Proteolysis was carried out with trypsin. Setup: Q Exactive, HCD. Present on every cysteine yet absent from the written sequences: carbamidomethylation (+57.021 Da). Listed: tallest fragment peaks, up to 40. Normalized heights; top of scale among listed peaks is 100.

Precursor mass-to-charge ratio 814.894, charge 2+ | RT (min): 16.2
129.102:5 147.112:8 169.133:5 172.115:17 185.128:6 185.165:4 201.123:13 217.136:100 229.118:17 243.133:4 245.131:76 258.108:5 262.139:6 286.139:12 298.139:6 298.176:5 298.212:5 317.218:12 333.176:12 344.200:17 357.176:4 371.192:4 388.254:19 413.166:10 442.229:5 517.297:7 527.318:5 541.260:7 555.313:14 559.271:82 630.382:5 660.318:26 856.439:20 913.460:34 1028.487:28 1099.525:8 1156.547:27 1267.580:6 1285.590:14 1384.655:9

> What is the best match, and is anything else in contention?
MIVEGAN(+0.98)GPVTPEADK (confidence 99%)

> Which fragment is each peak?
- y1-H2O, 129.102
- y1, 147.112
- int(VT), 201.123
- a2, 217.136
- int(VE), 229.118
- b2, 245.131
- int(EGA), 258.108
- y2, 262.139
- int(VEG), 286.139
- int(PEA), 298.139
- int(PVT), 298.176
- y3, 333.176
- b3, 344.200
- int(VEGA), 357.176
- int(PEAD), 413.166
- y5-H2O, 541.260
- y5, 559.271
- y6, 660.318
- y8, 856.439
- y9, 913.460
- y10, 1028.487
- y11, 1099.525
- y12, 1156.547
- y13-H2O, 1267.580
- y13, 1285.590
- y14, 1384.655